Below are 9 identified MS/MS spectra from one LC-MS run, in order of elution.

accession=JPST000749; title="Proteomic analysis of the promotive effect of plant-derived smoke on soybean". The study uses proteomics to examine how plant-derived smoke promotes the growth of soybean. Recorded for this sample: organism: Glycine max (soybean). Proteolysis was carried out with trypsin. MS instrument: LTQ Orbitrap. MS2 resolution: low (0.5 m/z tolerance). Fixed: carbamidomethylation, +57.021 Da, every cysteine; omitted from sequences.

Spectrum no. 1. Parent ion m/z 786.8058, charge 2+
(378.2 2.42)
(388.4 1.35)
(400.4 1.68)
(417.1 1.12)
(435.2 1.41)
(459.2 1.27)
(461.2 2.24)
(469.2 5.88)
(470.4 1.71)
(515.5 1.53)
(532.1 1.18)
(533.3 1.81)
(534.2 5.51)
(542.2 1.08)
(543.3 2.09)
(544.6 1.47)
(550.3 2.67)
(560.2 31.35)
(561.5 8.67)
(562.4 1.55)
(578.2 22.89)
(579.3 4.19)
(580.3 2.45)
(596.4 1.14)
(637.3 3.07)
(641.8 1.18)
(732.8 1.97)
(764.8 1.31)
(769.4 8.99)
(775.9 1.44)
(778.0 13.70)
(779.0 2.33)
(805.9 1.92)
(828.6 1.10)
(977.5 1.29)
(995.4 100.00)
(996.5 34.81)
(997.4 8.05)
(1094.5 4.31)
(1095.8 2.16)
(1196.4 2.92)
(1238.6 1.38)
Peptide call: CGCTVPCTGGSTCR (prob. 90%)
Explained intensity: 75%
Neutral mass: 1571.597 Da
Peaks accounted for:
b3	378.2
b4-H2O	461.2
a5	550.3
b5-H2O	560.2
b5	578.2
b5 iso1	579.3
y5	580.3
y6	637.3
p-H2O^2	778.0
y9	995.4
y9 iso1	996.5
y10	1094.5

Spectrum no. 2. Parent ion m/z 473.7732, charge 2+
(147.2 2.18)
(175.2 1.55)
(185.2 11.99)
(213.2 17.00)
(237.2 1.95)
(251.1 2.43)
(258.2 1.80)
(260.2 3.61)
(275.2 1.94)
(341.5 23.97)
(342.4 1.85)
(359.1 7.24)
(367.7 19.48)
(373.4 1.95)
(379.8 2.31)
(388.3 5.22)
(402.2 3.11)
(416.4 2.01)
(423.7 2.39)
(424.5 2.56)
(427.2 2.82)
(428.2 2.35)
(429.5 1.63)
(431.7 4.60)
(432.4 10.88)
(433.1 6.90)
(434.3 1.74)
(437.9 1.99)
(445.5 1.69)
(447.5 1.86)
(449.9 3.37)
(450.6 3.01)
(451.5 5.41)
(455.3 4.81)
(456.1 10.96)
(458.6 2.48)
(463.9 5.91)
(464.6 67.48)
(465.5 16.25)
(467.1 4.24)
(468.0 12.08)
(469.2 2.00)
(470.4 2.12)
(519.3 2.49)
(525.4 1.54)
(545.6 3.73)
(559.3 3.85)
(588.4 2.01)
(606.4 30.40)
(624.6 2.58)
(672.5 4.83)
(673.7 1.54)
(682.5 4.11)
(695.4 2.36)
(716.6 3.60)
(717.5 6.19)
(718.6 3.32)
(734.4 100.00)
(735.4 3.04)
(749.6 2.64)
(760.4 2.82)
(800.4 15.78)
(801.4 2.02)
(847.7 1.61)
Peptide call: VIQSMIQK (prob. 99%)
Explained intensity: 61%
Neutral mass: 945.532 Da
Peaks accounted for:
y1	147.2
a2	185.2
b2	213.2
y4^2	260.2
y2	275.2
y6^2	367.7
y3	388.3
p-H2O^2	464.6
y4	519.3
b5	559.3
y5-H2O	588.4
y5	606.4
b6	672.5
y6-NH3	717.5
y6-NH3 iso1	718.6
y6	734.4
y6 iso1	735.4
b7	800.4
b7 iso1	801.4

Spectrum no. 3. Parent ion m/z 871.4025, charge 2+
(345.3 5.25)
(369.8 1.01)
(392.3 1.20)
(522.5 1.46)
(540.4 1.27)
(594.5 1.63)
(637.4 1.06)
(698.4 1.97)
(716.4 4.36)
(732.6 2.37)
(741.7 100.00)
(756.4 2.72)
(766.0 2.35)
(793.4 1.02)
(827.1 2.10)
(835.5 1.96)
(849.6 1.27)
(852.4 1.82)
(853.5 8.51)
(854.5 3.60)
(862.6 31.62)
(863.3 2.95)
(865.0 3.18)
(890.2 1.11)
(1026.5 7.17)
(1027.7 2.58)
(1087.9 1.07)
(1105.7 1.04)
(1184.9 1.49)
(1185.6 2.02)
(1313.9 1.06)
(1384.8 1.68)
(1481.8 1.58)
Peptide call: FIPAEGTPEYDEM[Oxidation]VK (prob. 99%)
Explained intensity: 74%
Neutral mass: 1740.790 Da
Peaks accounted for:
y4	522.5
y5	637.4
b7	716.4
y13-H2O^2	732.6
y13^2	741.7
p-H2O^2	862.6
y8	1026.5
y8 iso1	1027.7
b10	1105.7

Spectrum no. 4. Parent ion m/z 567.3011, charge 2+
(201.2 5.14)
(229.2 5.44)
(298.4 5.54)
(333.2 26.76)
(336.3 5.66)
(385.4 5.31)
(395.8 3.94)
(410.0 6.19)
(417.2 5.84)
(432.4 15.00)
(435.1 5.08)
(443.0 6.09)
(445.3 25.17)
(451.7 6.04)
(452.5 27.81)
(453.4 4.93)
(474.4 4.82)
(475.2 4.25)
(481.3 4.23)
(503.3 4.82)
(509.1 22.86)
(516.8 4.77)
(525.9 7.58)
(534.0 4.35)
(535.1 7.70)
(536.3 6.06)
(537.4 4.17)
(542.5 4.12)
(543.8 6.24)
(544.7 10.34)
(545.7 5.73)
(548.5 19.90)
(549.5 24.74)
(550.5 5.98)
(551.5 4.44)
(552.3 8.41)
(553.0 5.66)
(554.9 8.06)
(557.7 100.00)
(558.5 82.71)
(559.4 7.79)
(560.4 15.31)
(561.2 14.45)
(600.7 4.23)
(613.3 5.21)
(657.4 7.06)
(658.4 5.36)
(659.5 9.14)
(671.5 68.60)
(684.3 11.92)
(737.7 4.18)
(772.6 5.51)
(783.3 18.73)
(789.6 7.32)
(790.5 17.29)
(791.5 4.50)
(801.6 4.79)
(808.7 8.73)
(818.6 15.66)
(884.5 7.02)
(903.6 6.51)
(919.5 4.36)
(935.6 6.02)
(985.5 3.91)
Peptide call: ESVFPAAVSAR (prob. 99%)
Explained intensity: 28%
Neutral mass: 1132.588 Da
Peaks accounted for:
y2-NH3	229.2
b3-H2O	298.4
y3	333.2
y4	432.4
b4-H2O	445.3
b5-H2O	542.5
b5	560.4
b6-H2O	613.3
y7	671.5
b7-H2O	684.3
b8-H2O	783.3
y8	818.6

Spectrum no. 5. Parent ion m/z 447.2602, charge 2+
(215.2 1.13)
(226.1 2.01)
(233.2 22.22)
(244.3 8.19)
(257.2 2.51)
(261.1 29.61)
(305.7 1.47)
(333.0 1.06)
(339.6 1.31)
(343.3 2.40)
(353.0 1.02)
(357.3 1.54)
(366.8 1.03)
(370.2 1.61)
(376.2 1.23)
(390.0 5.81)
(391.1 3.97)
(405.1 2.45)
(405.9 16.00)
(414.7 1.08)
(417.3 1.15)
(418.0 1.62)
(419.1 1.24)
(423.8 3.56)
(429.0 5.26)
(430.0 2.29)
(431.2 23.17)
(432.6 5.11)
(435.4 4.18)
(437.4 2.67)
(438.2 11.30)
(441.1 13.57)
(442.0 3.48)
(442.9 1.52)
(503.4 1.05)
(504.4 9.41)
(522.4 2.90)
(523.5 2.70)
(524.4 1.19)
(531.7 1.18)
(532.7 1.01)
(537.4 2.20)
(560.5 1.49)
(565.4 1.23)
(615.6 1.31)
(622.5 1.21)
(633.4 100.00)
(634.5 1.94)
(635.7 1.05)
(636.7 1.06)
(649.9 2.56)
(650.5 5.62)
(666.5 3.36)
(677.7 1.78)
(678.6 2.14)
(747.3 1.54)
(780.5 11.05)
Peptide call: LFEFLPK (prob. 98%)
Explained intensity: 59%
Neutral mass: 892.506 Da
Peaks accounted for:
y2-H2O	226.1
a2	233.2
y2	244.3
b2	261.1
p-H2O^2	438.2
y4	504.4
b4	537.4
y5	633.4
y5 iso1	634.5
b5	650.5
y6	780.5

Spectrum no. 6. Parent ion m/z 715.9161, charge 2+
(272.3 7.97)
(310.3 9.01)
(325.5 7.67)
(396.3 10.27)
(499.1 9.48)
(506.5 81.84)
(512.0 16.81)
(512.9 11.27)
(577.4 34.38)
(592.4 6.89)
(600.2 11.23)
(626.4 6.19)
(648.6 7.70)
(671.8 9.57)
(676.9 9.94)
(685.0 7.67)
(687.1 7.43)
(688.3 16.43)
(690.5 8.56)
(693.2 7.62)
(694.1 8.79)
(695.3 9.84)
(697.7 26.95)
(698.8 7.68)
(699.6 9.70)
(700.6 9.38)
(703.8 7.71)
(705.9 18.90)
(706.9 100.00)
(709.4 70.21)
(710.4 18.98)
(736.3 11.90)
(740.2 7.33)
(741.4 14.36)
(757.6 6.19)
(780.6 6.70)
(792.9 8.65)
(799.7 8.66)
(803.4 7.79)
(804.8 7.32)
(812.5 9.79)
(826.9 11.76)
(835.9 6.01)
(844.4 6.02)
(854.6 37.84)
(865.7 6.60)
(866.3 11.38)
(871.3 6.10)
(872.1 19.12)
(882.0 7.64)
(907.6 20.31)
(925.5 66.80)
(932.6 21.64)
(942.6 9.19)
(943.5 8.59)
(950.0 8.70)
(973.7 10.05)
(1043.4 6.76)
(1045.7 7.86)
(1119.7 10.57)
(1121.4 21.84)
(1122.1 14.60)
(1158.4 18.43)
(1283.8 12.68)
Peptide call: LGSQIEILAPVKY (prob. 99%)
Explained intensity: 40%
Neutral mass: 1429.818 Da
Peaks accounted for:
y2	310.3
y4	506.5
y5	577.4
y6	690.5
p-H2O^2	706.9
b7	741.4
b8	854.6
b9-H2O	907.6
b9	925.5
y8	932.6
y9	1045.7

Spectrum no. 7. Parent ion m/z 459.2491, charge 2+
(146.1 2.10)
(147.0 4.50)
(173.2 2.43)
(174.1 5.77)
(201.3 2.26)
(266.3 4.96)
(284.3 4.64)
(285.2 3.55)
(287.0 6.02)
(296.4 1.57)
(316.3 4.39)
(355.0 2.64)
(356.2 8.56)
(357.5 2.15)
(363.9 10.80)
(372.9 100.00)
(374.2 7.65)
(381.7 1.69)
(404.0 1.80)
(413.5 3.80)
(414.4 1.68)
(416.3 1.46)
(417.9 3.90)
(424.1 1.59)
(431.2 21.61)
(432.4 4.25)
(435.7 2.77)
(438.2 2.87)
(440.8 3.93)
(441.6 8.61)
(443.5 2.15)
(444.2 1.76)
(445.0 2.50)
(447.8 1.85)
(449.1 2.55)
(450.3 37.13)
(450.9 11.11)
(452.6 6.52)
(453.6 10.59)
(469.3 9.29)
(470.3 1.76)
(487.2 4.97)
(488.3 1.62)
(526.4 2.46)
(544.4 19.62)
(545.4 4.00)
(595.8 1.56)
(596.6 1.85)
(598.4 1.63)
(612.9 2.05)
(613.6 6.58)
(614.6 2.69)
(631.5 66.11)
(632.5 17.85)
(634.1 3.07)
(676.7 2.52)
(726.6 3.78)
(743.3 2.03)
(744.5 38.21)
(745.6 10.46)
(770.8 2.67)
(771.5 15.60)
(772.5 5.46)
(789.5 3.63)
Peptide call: [Acetyl]-MLSIFHK (prob. 99%)
Explained intensity: 74%
Neutral mass: 916.484 Da
Peaks accounted for:
a1	146.1
b1	174.1
y2-H2O	266.3
y2	284.3
b3-H2O	356.2
y6-H2O^2	363.9
y6^2	372.9
b3	374.2
y3	431.2
y3 iso1	432.4
p-H2O^2	450.3
b4-H2O	469.3
b4-H2O iso1	470.3
y4-H2O	526.4
y4	544.4
y4 iso1	545.4
y5	631.5
y5 iso1	632.5
y6-H2O	726.6
y6	744.5
y6 iso1	745.6
b6	771.5
b6 iso1	772.5

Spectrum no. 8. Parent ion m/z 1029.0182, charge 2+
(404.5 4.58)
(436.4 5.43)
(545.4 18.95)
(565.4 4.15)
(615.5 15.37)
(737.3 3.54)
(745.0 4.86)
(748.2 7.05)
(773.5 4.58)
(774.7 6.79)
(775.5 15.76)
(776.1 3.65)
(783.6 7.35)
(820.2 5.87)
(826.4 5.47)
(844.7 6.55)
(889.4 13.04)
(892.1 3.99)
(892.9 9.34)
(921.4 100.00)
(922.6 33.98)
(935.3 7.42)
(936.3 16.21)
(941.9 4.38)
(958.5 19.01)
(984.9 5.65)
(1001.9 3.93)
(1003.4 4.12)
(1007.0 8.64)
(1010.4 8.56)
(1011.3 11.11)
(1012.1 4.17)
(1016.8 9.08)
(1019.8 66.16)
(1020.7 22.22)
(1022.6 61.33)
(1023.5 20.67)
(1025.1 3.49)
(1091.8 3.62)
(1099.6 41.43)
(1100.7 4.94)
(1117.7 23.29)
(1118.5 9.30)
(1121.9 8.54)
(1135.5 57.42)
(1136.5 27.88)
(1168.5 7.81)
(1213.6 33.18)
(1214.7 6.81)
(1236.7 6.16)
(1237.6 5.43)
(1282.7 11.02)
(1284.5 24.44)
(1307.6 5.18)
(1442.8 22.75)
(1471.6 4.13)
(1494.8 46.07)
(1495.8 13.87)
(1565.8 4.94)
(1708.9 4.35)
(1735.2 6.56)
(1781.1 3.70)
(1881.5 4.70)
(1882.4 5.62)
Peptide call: SVSAFAPIANPINCPWGQK (prob. 99%)
Explained intensity: 44%
Neutral mass: 2056.022 Da
Peaks accounted for:
b6-H2O	545.4
y5	615.5
y13^2	748.2
b8	773.5
y6	775.5
y14^2	783.6
b9-H2O	826.4
b9	844.7
y7	889.4
y16^2	892.9
y17^2	936.3
b10	958.5
p-H2O^2	1019.8
y9	1099.6
y9 iso1	1100.7
y10	1213.6
y10 iso1	1214.7
b13	1282.7
y11	1284.5
b14	1442.8
y13	1494.8
y13 iso1	1495.8
y14	1565.8
b16-NH3	1708.9

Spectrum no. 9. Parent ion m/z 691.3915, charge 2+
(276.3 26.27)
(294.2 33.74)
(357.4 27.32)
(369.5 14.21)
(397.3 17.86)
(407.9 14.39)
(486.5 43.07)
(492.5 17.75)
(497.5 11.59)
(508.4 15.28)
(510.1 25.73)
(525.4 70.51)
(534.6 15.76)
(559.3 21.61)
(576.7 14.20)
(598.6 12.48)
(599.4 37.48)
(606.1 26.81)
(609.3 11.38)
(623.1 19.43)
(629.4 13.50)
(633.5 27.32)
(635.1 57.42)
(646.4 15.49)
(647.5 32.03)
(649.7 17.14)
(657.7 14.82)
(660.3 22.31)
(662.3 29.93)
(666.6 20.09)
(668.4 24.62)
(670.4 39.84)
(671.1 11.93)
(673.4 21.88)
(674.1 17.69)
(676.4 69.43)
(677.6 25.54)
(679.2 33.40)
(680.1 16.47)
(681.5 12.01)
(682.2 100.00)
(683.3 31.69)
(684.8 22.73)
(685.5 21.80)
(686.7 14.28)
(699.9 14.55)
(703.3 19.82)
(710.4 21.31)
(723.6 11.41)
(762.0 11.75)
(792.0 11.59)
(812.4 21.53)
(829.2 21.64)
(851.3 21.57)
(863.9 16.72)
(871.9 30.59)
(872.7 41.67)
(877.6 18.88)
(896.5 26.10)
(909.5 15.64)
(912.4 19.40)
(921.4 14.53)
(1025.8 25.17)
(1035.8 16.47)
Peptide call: IPADIMAALEPIK (prob. 99%)
Explained intensity: 28%
Neutral mass: 1380.768 Da
Peaks accounted for:
y3	357.4
b4	397.3
y4	486.5
b5-H2O	492.5
y5	599.4
y12^2	635.1
y6	670.4
p-H2O^2	682.2
y8	872.7
b9	896.5
b10	1025.8